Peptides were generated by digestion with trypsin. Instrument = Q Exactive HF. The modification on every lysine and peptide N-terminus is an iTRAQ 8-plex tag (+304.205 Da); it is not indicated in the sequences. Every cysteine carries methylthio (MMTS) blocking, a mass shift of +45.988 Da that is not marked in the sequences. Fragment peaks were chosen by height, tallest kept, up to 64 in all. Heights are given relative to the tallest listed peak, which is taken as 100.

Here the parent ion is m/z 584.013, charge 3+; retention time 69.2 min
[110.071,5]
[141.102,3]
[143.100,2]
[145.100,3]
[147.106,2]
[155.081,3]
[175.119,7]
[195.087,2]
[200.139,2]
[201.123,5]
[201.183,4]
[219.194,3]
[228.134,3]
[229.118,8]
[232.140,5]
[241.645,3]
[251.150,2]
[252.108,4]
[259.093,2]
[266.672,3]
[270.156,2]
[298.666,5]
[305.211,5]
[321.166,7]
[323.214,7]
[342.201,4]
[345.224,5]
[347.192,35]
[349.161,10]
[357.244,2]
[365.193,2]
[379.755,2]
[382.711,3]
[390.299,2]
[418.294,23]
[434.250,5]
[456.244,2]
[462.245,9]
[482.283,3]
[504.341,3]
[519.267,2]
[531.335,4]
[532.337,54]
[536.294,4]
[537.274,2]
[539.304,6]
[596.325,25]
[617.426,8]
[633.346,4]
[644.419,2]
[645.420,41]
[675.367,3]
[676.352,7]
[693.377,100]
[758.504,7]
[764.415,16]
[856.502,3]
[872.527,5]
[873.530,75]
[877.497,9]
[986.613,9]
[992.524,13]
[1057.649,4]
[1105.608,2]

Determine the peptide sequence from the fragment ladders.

The precursor has m/z 584.013 and charge 3+, which gives a neutral mass of 1749.017 Da.

y series | from C-terminus | start H2O + H+ (19.018):
y1 175.119: +156.101 = R
y2 232.140: +57.021 = G
y3 345.224: +113.084 = L/I
y4 482.283: +137.059 = H
y5 539.304: +57.021 = G
y6 596.325: +57.021 = G
y7 693.377: +97.052 = P
y8 764.415: +71.038 = A
y9 877.497: +113.082 = L/I
y10 992.524: +115.027 = D
y11 1105.608: +113.084 = L/I
What is left from the last y ion to MH+: 644.42 = an unresolved gap

From a start of one proton (1.007), the b ions read from the N-terminal end:
b1 418.294: +417.287 = L/I with the terminal +304.21
b2 532.337: +114.043 = N
b3 645.420: +113.083 = L/I
b4 758.504: +113.084 = L/I
b5 873.530: +115.026 = D
b6 986.613: +113.083 = L/I
b7 1057.649: +71.036 = A

The matched sequence, LNLLDLAPGGHLGR, has a theoretical mass of 1749.020 Da. Telling L from I takes more than these masses.

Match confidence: firm, 99%
Assignments: 175.119 = y1, 232.140 = y2, 345.224 = y3, 482.283 = y4, 241.645 = y4^2, 539.304 = y5, 270.156 = y5^2, 596.325 = y6, 298.666 = y6^2, 693.377 = y7, 347.192 = y7^2, 764.415 = y8, 382.711 = y8^2, 877.497 = y9, 992.524 = y10, 1105.608 = y11, 418.294 = b1, 532.337 = b2, 645.420 = b3, 758.504 = b4, 873.530 = b5, 986.613 = b6, 1057.649 = b7, 676.352 = y7-17, 856.502 = b5-17, 390.299 = a1, 504.341 = a2, 617.426 = a3, 155.081 = internal PG, 195.087 = internal GH, 200.139 = internal NL-28, 201.123 = internal LD-28, 228.134 = internal NL, 229.118 = internal LD, 251.150 = internal HL, 252.108 = internal GGH, 342.201 = internal LLD, 349.161 = internal PGGH, 365.193 = internal GGHL, 456.244 = internal NLLD, 462.245 = internal PGGHL, 519.267 = internal PGGHLG, 110.071 = immonium H, 305.211 = intact tag